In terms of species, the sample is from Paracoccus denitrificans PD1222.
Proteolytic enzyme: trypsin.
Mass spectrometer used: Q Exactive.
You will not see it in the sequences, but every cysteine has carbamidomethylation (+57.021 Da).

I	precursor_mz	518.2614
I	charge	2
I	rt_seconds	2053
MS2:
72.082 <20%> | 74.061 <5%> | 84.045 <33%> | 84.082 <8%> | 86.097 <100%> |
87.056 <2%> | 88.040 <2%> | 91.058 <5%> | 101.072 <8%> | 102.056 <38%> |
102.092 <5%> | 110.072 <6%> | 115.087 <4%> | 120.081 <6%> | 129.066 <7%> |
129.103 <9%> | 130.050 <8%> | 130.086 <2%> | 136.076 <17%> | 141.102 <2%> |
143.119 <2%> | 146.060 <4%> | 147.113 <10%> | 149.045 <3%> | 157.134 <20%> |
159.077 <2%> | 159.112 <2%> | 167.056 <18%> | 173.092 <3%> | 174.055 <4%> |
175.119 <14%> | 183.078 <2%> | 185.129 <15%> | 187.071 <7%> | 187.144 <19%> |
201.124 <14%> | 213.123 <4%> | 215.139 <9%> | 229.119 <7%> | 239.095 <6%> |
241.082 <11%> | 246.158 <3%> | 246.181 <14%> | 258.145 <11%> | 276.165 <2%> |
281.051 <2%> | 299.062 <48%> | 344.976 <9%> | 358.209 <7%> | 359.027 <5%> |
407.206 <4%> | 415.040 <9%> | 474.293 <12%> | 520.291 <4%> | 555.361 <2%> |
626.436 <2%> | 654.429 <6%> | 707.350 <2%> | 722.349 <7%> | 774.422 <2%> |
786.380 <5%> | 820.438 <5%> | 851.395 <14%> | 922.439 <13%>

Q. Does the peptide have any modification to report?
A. Modifications to report: none.

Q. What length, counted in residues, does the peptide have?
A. 9 amino acid residues.

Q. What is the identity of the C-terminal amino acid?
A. R (arginine).

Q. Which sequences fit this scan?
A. {"IAESDLMTR": "near certain"}

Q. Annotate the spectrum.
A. 74.061 immonium T, 84.045 immonium E-H2O, 86.097 immonium L/I, 88.040 immonium D, 102.056 immonium E, 157.134 a2, 175.119 y1, 185.129 b2, 276.165 y2, 407.206 y3, 520.291 y4, 722.349 y6, 851.395 y7, 922.439 y8

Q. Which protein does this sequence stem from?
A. Capsule polysaccharide export protein-like protein (Pden_1234, A1B1E5), residues 498 to 506.

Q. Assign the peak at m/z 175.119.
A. The peak at m/z 175.119 comes from y1, that is, the last residue (R), charge 1+.